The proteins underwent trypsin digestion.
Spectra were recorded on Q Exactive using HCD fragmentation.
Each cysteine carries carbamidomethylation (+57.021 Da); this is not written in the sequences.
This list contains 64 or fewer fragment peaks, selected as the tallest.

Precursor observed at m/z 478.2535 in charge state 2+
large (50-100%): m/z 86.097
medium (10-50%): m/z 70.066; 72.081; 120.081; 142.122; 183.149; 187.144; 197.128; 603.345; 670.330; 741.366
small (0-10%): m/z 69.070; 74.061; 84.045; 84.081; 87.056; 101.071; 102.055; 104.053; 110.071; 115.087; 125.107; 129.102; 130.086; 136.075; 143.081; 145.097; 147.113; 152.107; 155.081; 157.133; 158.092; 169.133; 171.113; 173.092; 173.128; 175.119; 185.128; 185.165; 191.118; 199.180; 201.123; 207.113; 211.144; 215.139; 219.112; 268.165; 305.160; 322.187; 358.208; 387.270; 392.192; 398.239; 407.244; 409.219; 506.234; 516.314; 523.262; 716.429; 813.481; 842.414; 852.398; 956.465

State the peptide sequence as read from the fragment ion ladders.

With m/z 478.2535 and charge 2+, the precursor has a neutral mass of 954.492 Da.

y-ion ladder, read starting at the C-terminus, from H2O plus a proton (19.018):
y1 175.119: +156.101 = R
y2 322.187: +147.068 = F
y3 409.219: +87.032 = S
y4 523.262: +114.043 = N
y5 670.330: +147.068 = F
y6 741.366: +71.036 = A
y7 842.414: +101.048 = T
Last y ion to MH+: 113.09 = L/I

The sequence assigned to this spectrum is LTAFNSFR, and its computed mass is 954.492 Da. The steps do not tell L from I, so the letters chosen there are not shown by the ladders.

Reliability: confident, 99%
Annotation: immonium T 74.061; immonium L/I 86.097; immonium N 87.056; immonium F 120.081; int. TA-CO 145.097; int. TA-H2O 155.081; y1-NH3 158.092; int. TA 173.092; y1 175.119; a2 187.144; int. AF-CO 191.118; b2-H2O 197.128; b2 215.139; int. AF 219.112; b3-H2O 268.165; y2-NH3 305.160; y2 322.187; y3-NH3 392.192; y3 409.219; y4-NH3 506.234; y4 523.262; y5 670.330; y6 741.366; y7 842.414